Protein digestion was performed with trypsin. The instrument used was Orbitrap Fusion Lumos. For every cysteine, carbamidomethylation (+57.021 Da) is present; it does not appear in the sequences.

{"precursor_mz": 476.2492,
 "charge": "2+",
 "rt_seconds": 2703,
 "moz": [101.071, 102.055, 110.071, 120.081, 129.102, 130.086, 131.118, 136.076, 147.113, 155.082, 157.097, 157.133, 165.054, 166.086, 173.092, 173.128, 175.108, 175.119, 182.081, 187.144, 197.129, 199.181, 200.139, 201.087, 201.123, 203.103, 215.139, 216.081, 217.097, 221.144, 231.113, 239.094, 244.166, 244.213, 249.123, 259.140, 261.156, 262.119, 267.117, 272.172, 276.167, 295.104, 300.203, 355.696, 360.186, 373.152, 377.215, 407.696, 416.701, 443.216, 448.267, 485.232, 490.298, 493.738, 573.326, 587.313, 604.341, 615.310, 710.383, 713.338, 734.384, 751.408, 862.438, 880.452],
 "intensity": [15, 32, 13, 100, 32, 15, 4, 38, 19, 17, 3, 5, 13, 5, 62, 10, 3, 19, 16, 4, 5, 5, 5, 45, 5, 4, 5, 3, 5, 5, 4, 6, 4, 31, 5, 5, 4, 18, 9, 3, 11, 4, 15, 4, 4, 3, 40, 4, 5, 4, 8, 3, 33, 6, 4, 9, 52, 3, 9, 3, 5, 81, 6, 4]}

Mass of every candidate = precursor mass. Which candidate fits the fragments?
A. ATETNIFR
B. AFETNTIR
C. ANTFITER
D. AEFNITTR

AEFNITTR, candidate D. How many b and y ions match? 3 for A, 3 for B, 2 for C and 8 for D.

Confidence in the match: 0.99
Explained peaks:
120.081  imm(F)
751.408  y6
173.092  a2
604.341  y5
201.087  b2
377.215  y3
490.298  y4
102.055  imm(E)
175.119  y1
262.119  int FN
276.167  y2
587.313  y5-NH3
862.438  y7-H2O
259.140  y2-NH3
734.384  y6-NH3
215.139  int IT
197.129  int IT-H2O
880.452  y7
360.186  y3-NH3
187.144  int IT-CO
203.103  int TT
175.108  int TT-CO